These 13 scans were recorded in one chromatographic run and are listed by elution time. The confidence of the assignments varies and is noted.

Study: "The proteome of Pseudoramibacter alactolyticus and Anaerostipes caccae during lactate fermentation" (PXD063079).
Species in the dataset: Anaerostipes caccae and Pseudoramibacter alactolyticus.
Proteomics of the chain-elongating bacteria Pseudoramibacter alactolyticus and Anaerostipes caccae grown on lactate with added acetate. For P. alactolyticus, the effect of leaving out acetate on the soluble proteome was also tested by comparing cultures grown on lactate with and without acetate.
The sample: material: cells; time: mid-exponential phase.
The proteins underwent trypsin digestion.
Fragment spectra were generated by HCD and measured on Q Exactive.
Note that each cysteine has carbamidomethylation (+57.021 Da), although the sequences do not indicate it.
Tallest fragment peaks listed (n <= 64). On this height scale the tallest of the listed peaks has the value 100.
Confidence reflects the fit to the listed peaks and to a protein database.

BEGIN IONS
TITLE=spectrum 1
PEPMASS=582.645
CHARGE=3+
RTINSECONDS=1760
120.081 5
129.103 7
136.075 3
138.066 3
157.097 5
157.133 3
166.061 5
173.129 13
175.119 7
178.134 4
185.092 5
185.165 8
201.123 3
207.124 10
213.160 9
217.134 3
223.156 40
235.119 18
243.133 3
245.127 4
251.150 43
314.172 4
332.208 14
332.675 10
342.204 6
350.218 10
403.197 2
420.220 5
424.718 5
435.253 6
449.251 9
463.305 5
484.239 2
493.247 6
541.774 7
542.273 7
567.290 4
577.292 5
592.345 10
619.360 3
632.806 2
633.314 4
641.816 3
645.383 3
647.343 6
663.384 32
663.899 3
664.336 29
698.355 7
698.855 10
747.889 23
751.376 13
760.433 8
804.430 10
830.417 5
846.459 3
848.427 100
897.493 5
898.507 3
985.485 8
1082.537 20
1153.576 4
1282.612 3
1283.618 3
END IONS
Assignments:
m/z 175.119: y1 +R
m/z 420.220: y4 +SAS
m/z 567.290: y5 +F
m/z 664.336: y6 +P
m/z 332.675: y6++
m/z 751.376: y7 +S
m/z 848.427: y8 +P
m/z 424.718: y8++
m/z 985.485: y9 +H
m/z 493.247: y9++
m/z 1082.537: y10 +P
m/z 541.774: y10++
m/z 1153.576: y11 +A
m/z 577.292: y11++
m/z 1282.612: y12 +E
m/z 641.816: y12++
m/z 698.355: y13++ +L
m/z 747.889: y14++ +V
m/z 804.430: y15++ +L
m/z 251.150: b2 +HL
m/z 350.218: b3 +V
m/z 463.305: b4 +L
m/z 592.345: b5 +E
m/z 663.384: b6 +A
m/z 760.433: b7 +P
m/z 897.493: b8 +H
m/z 449.251: b8++
m/z 245.127: y2-NH3
m/z 403.197: y4-NH3
m/z 830.417: y8-H2O
m/z 484.239: y9-H2O++
m/z 632.806: y12-H2O++
m/z 332.208: b3-H2O
m/z 223.156: a2
m/z 157.097: int PS-CO
m/z 185.092: int PS
m/z 185.165: int LV-CO
m/z 207.124: int PH-CO
m/z 213.160: int LV
m/z 235.119: int PH
m/z 243.133: int LE
m/z 314.172: int LEA
m/z 342.204: int VLE
m/z 120.081: imm(F)
m/z 542.273: y10++ 13C
m/z 698.855: y13++ 13C
m/z 1283.618: y12 13C
Potential peptides:
- HLVLEAPHPSPFSASR via the M+1 peak: firm, 99%

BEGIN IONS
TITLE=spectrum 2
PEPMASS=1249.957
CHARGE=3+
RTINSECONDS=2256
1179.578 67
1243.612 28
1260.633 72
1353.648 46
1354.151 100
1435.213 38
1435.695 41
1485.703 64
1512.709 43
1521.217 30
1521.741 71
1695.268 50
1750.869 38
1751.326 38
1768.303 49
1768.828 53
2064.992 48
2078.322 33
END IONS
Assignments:
m/z 2064.992: y18
m/z 1353.648: y24++
m/z 1485.703: y26++ +TY
m/z 1521.217: y27++ +A
m/z 1512.709: y27-NH3++
m/z 1243.612: prec-H2O+++
m/z 1354.151: y24++ 13C
Potential peptides:
- IVFSSTAATYGEPEKTPILETDRTEPTNTYGETK via the M+1 peak: tentative, 60%

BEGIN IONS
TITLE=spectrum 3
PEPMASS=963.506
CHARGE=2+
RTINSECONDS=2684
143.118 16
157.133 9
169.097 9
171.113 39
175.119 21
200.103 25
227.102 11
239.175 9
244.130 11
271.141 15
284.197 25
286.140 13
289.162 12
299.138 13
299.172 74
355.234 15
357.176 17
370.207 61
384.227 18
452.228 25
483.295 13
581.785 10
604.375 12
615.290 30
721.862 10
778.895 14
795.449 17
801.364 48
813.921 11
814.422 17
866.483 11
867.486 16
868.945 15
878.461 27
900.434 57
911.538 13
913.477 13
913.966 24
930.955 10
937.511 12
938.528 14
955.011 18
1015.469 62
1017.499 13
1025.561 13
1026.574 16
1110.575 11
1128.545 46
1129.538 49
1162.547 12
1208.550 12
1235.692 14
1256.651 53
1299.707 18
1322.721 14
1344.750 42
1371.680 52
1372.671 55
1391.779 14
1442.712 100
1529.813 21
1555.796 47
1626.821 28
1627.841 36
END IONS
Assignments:
m/z 175.119: y1 +R
m/z 289.162: y2 +N
m/z 452.228: y3 +Y
m/z 615.290: y4 +Y
m/z 801.364: y5 +W
m/z 900.434: y6 +V
m/z 1015.469: y7 +D
m/z 1128.545: y8 +L
m/z 1256.651: y9 +K
m/z 1371.680: y10 +D
m/z 1442.712: y11 +A
m/z 721.862: y11++
m/z 1555.796: y12 +L
m/z 1626.821: y13 +A
m/z 813.921: y13++
m/z 913.477: y15++ +AQ
m/z 171.113: b2 +VA
m/z 299.172: b3 +Q
m/z 370.207: b4 +A
m/z 483.295: b5 +L
m/z 1025.561: b10
m/z 868.945: y14-H2O++
m/z 143.118: a2
m/z 200.103: int AQ
m/z 244.130: int DK
m/z 271.141: int AQA
m/z 384.227: int AQAL
m/z 814.422: y13++ 13C
Potential peptides:
- VAQALADKLDVWYYNR via the M+1 peak: firm, 99%

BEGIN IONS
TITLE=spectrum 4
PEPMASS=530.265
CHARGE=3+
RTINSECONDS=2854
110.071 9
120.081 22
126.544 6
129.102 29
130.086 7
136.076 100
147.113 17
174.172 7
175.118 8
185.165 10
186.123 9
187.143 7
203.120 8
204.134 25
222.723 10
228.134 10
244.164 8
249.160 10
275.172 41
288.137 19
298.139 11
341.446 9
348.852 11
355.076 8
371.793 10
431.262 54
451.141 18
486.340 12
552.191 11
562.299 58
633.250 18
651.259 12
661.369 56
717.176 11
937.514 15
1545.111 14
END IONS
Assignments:
m/z 147.113: y1 +K
m/z 204.134: y2 +G
m/z 275.172: y3 +A
m/z 431.262: y5 +GV
m/z 562.299: y6 +M
m/z 661.369: y7 +V
m/z 937.514: y9 +YI
m/z 451.141: b4
m/z 552.191: b5 +T
m/z 651.259: b6 +V
m/z 129.102: y1-H2O
m/z 130.086: y1-NH3
m/z 186.123: y2-H2O
m/z 633.250: b6-H2O
m/z 228.134: int GVA
m/z 288.137: int VMG
m/z 136.076: imm(Y)
Potential peptides:
- YGDDTVYIVMGVAGK via the M+1 peak: firm, 99%

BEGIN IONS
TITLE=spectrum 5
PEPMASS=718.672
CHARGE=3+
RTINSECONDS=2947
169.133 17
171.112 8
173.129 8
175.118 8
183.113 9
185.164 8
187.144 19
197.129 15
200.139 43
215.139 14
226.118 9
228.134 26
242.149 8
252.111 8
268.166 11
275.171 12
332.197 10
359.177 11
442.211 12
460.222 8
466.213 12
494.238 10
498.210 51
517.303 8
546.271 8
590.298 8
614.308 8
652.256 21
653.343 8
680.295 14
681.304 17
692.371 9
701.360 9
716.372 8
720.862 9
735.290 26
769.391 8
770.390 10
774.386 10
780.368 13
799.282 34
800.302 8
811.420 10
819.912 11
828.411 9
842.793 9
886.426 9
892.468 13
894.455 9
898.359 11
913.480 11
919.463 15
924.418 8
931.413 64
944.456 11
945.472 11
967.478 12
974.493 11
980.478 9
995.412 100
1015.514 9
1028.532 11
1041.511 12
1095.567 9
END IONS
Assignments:
m/z 275.171: y2 +QK
m/z 332.197: y3 +G
m/z 652.256: y5 +CC
m/z 799.282: y6 +M[+15.9949]
m/z 898.359: y7 +V
m/z 995.412: y8 +P
m/z 498.210: y8++
m/z 228.134: b2 +NI
m/z 359.177: b3 +M
m/z 460.222: b4 +T
m/z 735.290: y6-CH4SO
m/z 931.413: y8-CH4SO
m/z 466.213: y8-CH4SO++
m/z 442.211: b4-H2O
m/z 1041.511: b10-H2O
m/z 200.139: a2
Potential peptides:
- NIMTLLNDSGVPVM[+15.9949]CCGQK via the M+1 peak: firm, 99%

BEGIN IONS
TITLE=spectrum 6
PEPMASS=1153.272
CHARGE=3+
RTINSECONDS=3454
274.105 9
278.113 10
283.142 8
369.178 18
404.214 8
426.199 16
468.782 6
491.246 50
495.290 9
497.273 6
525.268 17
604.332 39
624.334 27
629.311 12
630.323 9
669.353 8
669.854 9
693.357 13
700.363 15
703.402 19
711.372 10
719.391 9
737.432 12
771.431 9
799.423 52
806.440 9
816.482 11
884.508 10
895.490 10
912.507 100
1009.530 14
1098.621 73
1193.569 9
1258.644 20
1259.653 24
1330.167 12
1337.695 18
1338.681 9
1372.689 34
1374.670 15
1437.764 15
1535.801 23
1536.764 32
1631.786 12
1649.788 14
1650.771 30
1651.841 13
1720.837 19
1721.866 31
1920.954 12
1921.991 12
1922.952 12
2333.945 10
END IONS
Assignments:
m/z 404.214: y4
m/z 491.246: y5 +S
m/z 604.332: y6 +I
m/z 703.402: y7 +V
m/z 816.482: y8 +I
m/z 1098.621: y11 +PGQ
m/z 1258.644: y12 +C
m/z 1372.689: y13 +N
m/z 1649.788: y15 +NY
m/z 1720.837: y16 +A
m/z 1920.954: y18 +SI
m/z 629.311: b5
m/z 799.423: b7 +AV
m/z 912.507: b8 +L
m/z 1337.695: b13
m/z 669.353: b13++
m/z 1631.786: y15-H2O
m/z 369.178: b3-H2O
m/z 895.490: b8-NH3
m/z 771.431: a7
m/z 884.508: a8
m/z 274.105: int SGE
m/z 278.113: int NY
m/z 283.142: int PGQ
m/z 426.199: int PGVDG
m/z 495.290: int PGQIV
m/z 525.268: int PGVDGV
m/z 669.854: b13++ 13C
m/z 1259.653: y12 13C
Potential peptides:
- KEEIEAVLPGVDGVVSIANYNCPGQIVISGEAK via the M+2 peak: firm, 99%

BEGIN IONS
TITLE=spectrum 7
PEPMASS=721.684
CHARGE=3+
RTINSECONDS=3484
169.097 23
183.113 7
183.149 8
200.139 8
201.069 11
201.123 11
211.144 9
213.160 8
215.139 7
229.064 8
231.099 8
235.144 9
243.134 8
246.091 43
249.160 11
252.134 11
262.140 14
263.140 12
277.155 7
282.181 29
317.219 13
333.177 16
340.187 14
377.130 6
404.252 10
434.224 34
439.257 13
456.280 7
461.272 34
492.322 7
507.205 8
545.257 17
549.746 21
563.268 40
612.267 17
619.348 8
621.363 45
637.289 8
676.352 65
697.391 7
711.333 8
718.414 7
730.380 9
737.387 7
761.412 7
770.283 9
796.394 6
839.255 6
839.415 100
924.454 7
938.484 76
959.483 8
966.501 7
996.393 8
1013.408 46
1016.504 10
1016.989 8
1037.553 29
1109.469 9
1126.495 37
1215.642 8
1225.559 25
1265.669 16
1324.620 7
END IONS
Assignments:
m/z 262.140: y2 +DK
m/z 333.177: y3 +A
m/z 434.224: y4 +T
m/z 563.268: y5 +E
m/z 676.352: y6 +I
m/z 839.415: y7 +Y
m/z 938.484: y8 +V
m/z 1037.553: y9 +V
m/z 1265.669: y11 +DI
m/z 959.483: y16++
m/z 1016.504: y17++ +N
m/z 246.091: b2 +MN
m/z 377.130: b3 +M
m/z 770.283: b6 +TEY
m/z 1013.408: b8 +KD
m/z 507.205: b8++
m/z 1126.495: b9 +I
m/z 1225.559: b10 +V
m/z 1324.620: b11 +V
m/z 545.257: y5-H2O
m/z 229.064: b2-NH3
m/z 1109.469: b9-NH3
m/z 213.160: int IV
m/z 215.139: int IE-CO
m/z 231.099: int TE
m/z 235.144: int VY-CO
m/z 243.134: int IE
m/z 249.160: int YI-CO
m/z 263.140: int VY
m/z 277.155: int YI
m/z 456.280: int KDIV
Potential peptides:
- MNMTEYKDIVVYIETADK: firm, 99%

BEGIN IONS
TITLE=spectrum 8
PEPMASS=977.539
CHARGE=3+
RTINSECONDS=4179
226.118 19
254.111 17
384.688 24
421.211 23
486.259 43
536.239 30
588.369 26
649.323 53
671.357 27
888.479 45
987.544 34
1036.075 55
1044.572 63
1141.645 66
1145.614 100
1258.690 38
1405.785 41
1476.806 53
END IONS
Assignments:
m/z 588.369: y5
m/z 888.479: y8 +GQD
m/z 987.544: y9 +V
m/z 1044.572: y10 +G
m/z 1145.614: y11 +T
m/z 1258.690: y12 +L
m/z 1405.785: y13 +F
m/z 1476.806: y14 +A
m/z 1036.075: y20++
m/z 486.259: b4
m/z 649.323: b5 +Y
m/z 421.211: int KEY
m/z 536.239: int DKEY
Potential peptides:
- IDKEYPIPVIN[+0.9840]GIAFLTGVGQDAELKK via the M+1 peak: good, 90%

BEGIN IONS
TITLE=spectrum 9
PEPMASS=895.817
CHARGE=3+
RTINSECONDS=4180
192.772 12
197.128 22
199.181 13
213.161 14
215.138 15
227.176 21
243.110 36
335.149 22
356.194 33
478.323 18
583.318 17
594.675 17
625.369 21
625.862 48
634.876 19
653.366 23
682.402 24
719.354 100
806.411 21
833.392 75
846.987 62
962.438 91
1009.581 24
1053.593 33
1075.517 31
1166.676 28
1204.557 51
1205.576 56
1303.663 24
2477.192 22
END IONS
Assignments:
m/z 335.149: y2 +CR
m/z 719.354: y6
m/z 833.392: y7 +N
m/z 962.438: y8 +E
m/z 1075.517: y9 +L
m/z 1204.557: y10 +E
m/z 243.110: b2 +NQ
m/z 356.194: b3 +L
m/z 1053.593: b9
m/z 1166.676: b10 +I
m/z 625.369: b11-H2O++
m/z 682.402: b12-NH3++
m/z 197.128: int IT-H2O
m/z 199.181: int LI-CO
m/z 213.161: int VI
m/z 215.138: int IT
m/z 227.176: int LI
Potential peptides:
- NQLIKLEDVITLVELENPTSVCR via the M+2 peak: good, 90%

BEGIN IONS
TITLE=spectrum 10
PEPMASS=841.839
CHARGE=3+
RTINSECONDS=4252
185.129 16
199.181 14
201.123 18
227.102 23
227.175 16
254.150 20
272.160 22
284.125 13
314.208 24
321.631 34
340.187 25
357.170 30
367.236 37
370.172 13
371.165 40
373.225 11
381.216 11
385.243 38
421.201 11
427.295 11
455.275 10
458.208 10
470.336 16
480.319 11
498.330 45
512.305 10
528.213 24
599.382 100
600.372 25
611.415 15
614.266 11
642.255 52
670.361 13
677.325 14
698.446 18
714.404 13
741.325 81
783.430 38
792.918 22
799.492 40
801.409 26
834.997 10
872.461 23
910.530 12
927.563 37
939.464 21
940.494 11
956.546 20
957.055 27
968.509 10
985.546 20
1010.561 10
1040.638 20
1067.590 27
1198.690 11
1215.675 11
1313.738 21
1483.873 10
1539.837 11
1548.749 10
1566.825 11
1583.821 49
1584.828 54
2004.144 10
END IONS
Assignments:
m/z 599.382: y5
m/z 698.446: y6 +V
m/z 799.492: y7 +T
m/z 927.563: y8 +Q
m/z 1040.638: y9 +I
m/z 1198.690: y11 +SA
m/z 1313.738: y12 +N[+0.9840]
m/z 957.055: y17++
m/z 185.129: b2 +AI
m/z 272.160: b3 +S
m/z 385.243: b4 +L
m/z 498.330: b5 +L
m/z 611.415: b6 +I
m/z 1483.873: b14
m/z 910.530: y8-NH3
m/z 455.275: y8-H2O++
m/z 512.305: y9-NH3++
m/z 254.150: b3-H2O
m/z 367.236: b4-H2O
m/z 480.319: b5-H2O
m/z 2004.144: b19-H2O
m/z 1067.590: b20-NH3++
m/z 470.336: a5
m/z 314.208: int ISL
m/z 340.187: int PEI
m/z 373.225: int PFK
m/z 427.295: int ISLL
Potential peptides:
- AISLLIPFKNLN[+0.9840]SAIQTVPEIIK: fair, 65%
- AISLLIPFKNLNSAIQTVPEIIK via the M+1 peak: speculative, 30%
The extra dalton could be deamidation or an isotope peak.

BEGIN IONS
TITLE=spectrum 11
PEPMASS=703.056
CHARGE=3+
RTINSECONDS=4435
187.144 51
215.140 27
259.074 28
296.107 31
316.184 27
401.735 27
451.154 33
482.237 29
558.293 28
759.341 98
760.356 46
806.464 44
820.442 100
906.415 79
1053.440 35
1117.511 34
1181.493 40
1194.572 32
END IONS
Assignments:
m/z 820.442: y8
m/z 1194.572: y11 +DCV
m/z 215.140: b2 +TI
m/z 316.184: b3 +T
m/z 187.144: a2
Potential peptides:
- TITIGISLLDCVGSTLSEVK via the M+1 peak: tentative, 60%

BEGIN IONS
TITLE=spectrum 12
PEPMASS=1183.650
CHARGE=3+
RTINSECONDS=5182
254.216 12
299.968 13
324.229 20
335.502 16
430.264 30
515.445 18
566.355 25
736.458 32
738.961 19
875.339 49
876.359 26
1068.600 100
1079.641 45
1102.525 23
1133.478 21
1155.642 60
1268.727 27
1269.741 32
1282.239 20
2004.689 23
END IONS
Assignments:
m/z 430.264: y4
m/z 1068.600: y11
m/z 1155.642: y12 +S
m/z 1268.727: y13 +L
m/z 566.355: b5
m/z 736.458: b7 +LG
m/z 1079.641: b10 +ELT
m/z 324.229: int IPL
m/z 1269.741: y13 13C
Potential peptides:
- EIPLILGELTPGAEEEFDLLVLSPGISVNAPVSK via the M+2 peak: tentative, 60%

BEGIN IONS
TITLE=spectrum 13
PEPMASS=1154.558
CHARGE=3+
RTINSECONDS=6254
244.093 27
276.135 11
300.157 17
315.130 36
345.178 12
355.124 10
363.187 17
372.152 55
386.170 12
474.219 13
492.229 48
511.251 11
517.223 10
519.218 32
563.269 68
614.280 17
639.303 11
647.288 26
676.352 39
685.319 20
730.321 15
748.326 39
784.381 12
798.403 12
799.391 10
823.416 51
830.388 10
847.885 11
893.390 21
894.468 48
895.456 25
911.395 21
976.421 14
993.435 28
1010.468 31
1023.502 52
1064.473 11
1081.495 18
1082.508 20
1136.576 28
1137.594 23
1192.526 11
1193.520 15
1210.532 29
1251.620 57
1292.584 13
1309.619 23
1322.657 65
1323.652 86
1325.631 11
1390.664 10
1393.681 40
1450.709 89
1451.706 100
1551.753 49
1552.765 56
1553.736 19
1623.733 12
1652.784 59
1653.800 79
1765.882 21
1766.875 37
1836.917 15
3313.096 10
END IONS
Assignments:
m/z 363.187: y3 +ESK
m/z 492.229: y4 +E
m/z 563.269: y5 +A
m/z 676.352: y6 +L
m/z 823.416: y7 +F
m/z 894.468: y8 +A
m/z 1023.502: y9 +E
m/z 1136.576: y10 +I
m/z 1251.620: y11 +D
m/z 1322.657: y12 +A
m/z 1393.681: y13 +A
m/z 1450.709: y14 +G
m/z 1551.753: y15 +T
m/z 1652.784: y16 +T
m/z 1765.882: y17 +L
m/z 1836.917: y18 +A
m/z 244.093: b2 +NE
m/z 372.152: b3 +Q
m/z 519.218: b4 +F
m/z 647.288: b5 +Q
m/z 748.326: b6 +T
m/z 911.395: b7 +Y
m/z 1010.468: b8 +V
m/z 1081.495: b9 +A
m/z 1210.532: b10 +E
m/z 1309.619: b11 +V
m/z 1623.733: b14 +ADQ
m/z 345.178: y3-H2O
m/z 474.219: y4-H2O
m/z 355.124: b3-NH3
m/z 730.321: b6-H2O
m/z 893.390: b7-H2O
m/z 993.435: b8-NH3
m/z 1064.473: b9-NH3
m/z 1192.526: b10-H2O
m/z 1193.520: b10-NH3
m/z 1292.584: b11-NH3
m/z 276.135: int QF
m/z 300.157: int VAE
m/z 315.130: int ADQ
m/z 386.170: int ADQA
m/z 1323.652: y12 13C
m/z 1451.706: y14 13C
m/z 1552.765: y15 13C
m/z 1653.800: y16 13C
m/z 1766.875: y17 13C
Potential peptides:
- NEQFQTYVAEVADQALTTGAADIEAFLAEESK via the M+2 peak: firm, 99%